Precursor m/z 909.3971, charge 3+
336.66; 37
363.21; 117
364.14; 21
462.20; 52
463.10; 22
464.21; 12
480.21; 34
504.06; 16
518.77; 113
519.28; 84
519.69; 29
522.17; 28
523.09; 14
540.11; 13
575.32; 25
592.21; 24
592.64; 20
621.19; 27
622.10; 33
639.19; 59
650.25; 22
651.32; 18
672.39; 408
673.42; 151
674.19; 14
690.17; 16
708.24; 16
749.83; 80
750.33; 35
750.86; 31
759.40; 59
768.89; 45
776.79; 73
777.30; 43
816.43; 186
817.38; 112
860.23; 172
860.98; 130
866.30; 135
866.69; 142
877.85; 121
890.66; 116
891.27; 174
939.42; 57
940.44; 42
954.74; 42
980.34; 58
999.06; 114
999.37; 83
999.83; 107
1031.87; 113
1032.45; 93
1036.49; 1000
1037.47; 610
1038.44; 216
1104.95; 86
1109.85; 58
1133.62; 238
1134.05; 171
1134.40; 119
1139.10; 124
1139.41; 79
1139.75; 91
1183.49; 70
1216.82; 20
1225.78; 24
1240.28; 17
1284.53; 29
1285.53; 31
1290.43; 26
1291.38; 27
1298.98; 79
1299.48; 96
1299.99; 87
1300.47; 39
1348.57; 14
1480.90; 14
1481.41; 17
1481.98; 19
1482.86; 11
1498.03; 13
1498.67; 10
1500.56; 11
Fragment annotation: none
Leading candidate: no reliable match

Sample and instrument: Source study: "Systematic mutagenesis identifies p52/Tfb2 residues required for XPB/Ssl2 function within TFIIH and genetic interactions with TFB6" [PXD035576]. Species: Saccharomyces cerevisiae. Conditions of this sample: material: Rad3-protein A immunoprecipitate (TFIIH) from whole-cell extract; medium: CSM minus leucine; extract: IgG pull-down, TEV elution, trypsin digest. Proteins were cut into peptides with trypsin. Instrument: Orbitrap Eclipse. The fragment scans are low resolution (about ±0.5 m/z).